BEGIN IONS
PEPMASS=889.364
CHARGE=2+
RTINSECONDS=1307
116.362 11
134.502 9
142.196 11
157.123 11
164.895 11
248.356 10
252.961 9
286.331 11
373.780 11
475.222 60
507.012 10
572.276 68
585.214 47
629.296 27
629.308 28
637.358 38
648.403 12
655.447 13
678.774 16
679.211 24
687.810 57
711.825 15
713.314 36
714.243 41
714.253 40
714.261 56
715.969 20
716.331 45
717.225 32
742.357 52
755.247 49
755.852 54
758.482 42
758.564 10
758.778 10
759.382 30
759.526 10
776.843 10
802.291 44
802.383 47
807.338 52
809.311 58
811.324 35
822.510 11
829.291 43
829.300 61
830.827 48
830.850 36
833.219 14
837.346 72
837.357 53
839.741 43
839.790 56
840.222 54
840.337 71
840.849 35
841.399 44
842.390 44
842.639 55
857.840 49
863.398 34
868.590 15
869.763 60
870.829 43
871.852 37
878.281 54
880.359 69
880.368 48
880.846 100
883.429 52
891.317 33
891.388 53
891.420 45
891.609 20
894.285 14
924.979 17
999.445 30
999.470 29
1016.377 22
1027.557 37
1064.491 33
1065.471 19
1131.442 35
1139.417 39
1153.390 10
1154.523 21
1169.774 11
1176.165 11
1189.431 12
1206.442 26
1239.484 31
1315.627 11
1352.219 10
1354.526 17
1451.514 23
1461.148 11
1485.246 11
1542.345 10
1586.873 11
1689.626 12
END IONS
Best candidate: GVY[Phospho]GQESGGFSGPGENR (prob. 95%); or GVYGQES[Phospho]GGFSGPGENR (prob. 5%)
Mods: phosphorylation on Y3
Formula: C71H105N22O30P
Calculated monoisotopic mass: 1776.7105 Da
Backbone bonds with an ion: 8 of 16
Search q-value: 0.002
Source protein: RNA-binding protein EWS (EWSR1, Q01844)
Residues: 276-292
Neutral mass: 1776.713 Da
Specificity: one end was not made by the enzyme
Peak annotations for the first candidate:
- 880.85: parent-NH3++
- 880.36: parent-H2O++
- 572.28: y5
- 475.22: y4
- 585.21: b5
- 716.33: y7
- 714.25: b6
- 811.32: y15++
- 863.40: y8
- 1064.49: y11
- 629.30: y6
- 1206.44: b12
- 1189.43: b12-NH3

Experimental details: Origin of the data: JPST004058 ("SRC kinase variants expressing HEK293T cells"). The sample is from Homo sapiens. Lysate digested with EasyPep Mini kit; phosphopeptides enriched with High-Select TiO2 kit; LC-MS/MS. Sample details: strain: HEK293T; material: cell lysate; extract: TiO2 phosphopeptide enrichment. Digested with trypsin.